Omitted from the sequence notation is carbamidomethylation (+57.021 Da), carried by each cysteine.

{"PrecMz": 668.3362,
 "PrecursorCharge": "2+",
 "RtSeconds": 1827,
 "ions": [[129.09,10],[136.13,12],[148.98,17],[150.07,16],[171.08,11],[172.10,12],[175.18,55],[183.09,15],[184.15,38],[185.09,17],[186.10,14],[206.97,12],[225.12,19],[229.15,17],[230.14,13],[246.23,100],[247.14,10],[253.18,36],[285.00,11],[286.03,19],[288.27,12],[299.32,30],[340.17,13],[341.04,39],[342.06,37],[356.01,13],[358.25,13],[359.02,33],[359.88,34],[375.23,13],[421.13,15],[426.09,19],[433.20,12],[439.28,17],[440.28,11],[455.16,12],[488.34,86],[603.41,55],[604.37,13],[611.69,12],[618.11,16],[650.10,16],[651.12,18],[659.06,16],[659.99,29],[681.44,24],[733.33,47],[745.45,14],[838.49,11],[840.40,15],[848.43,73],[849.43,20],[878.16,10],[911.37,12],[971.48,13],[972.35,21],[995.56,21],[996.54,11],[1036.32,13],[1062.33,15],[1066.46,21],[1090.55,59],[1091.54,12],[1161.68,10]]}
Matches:
* LRANYDDLEAR (prob. 99%)
Chemical formula: C56H90N18O20 | Precursor mass error: -0.0 ppm | Share of listed intensity explained: 49% | Backbone bonds with an ion: 8 of 10 | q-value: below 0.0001 | Species: Mycolicibacterium smegmatis | Measured neutral mass: 1334.658 Da | Residues the ladder does not order: L1-R2, N4-Y5
Peak annotations: y1 175.18; y2 246.23; y3 375.23; y4 488.34; y5 603.41; y6++ 359.88; y8 995.56; y9 1066.46; b6 733.33; b7 848.43; b9 1090.55; b10 1161.68; y2-NH3 229.15; y3-NH3 358.25; b2-NH3 253.18; Y immonium 136.13; y5 M+1 604.37; b7 M+1 849.43; y8 M+1 996.54; b9 M+1 1091.54

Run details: The specimen is from Mycolicibacterium smegmatis. Enzyme: trypsin. Acquisition instrument: Orbitrap Fusion. Fragment m/z values are accurate only to about 0.5.